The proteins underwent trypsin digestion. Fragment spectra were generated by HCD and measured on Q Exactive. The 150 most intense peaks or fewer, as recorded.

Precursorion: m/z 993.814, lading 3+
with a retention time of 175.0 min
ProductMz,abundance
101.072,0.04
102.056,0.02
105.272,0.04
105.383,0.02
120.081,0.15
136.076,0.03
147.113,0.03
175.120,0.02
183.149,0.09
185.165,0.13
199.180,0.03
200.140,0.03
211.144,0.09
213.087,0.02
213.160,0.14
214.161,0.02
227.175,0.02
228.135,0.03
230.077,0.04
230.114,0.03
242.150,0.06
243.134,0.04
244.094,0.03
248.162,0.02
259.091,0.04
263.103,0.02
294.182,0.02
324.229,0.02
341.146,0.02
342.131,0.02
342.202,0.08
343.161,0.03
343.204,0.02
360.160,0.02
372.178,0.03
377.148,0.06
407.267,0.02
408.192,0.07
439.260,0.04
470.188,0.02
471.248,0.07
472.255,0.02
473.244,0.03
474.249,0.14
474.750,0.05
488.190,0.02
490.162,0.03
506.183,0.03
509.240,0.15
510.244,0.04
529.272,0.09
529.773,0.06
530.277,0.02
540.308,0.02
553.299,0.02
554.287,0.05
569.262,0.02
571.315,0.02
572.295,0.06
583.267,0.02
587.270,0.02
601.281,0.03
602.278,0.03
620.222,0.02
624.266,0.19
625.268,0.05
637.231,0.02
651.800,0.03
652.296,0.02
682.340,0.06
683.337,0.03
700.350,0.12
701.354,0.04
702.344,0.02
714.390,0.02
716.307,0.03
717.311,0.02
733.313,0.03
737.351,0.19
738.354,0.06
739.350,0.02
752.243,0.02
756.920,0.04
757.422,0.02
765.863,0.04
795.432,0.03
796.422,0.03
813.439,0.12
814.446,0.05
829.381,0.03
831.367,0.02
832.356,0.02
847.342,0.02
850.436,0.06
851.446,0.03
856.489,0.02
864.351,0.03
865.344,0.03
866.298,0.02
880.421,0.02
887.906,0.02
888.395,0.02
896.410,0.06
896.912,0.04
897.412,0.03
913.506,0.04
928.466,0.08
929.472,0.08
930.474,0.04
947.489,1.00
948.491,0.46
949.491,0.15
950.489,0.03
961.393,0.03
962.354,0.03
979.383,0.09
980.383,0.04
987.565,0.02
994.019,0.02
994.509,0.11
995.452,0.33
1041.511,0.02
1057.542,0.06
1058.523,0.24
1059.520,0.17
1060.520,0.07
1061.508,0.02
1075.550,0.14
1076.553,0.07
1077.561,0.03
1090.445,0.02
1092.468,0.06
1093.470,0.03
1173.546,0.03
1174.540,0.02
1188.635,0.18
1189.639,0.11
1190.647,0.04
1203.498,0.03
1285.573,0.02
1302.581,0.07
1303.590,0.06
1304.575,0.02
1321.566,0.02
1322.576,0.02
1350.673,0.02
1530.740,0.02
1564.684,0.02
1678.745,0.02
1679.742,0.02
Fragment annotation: y8 = 947.489, y8 13C = 948.491, y9-NH3 = 1058.523, y5 = 624.266, y6 = 737.351, y10 = 1188.635, y9-NH3 13C = 1059.520, Imm-F = 120.081, y4 = 509.240, y8 13C2 = 949.491, y9 = 1075.550, b2 = 213.160, y8^2 = 474.249, a2 = 185.165, b6 = 700.350, b7 = 813.439, y10 13C = 1189.639, int PI-CO = 183.149, y9-H2O^2 = 529.272, int PI = 211.144, b8 = 928.466, b3 = 342.202, b8 13C = 929.472, y9 13C = 1076.553, b11 = 1302.581, y9-NH3 13C2 = 1060.520, y3 = 408.192, b4 = 471.248, int QL = 242.150, y6 13C = 738.354, b5 = 572.295, y7 = 850.436, b11 13C = 1303.590, b6-H2O = 682.340, y9-H2O^2 13C = 529.773, int FDN = 377.148, y9-H2O = 1057.542, y5 13C = 625.268, y8^2 13C = 474.750, b7 13C = 814.446, b5-H2O = 554.287, Imm-Q = 101.072, int PIID = 439.260, b8 13C2 = 930.474, b6 13C = 701.354, y4 13C = 510.244, int EE = 259.091, int LE = 243.134, int DN = 230.077, y10 13C2 = 1190.647, int LL-CO = 199.180, int DNL = 343.161, int NE = 244.094, int LEE = 372.178, int NL-CO = 200.140, y9 13C2 = 1077.561, y7 13C = 851.446, b10 = 1173.546, b7-H2O = 795.432, int TQ = 230.114, y1 = 147.113, y8 13C3 = 950.489, int DMNE = 490.162, int NL = 228.135, y2 = 248.162, int LDM = 360.160, b4 13C = 472.255, int FD = 263.103, int LL = 227.175, Imm-E = 102.056, b14 = 1678.745, b10 13C = 1174.540, b11-NH3 = 1285.573, b3 13C = 343.204, int PIIDT = 540.308, y9-H2O^2 13C2 = 530.277, b14 13C = 1679.742, int PII = 324.229, b13 = 1564.684
Match: VLEETQLDMNEFDNLLQPIIDTC[+57.0215]TK, 99%
Modifications: carbamidomethylation on C23
Elemental formula: C128H207N31O46S2
Calculated mass: 2978.4253 Da
Neutral mass: 2978.420 Da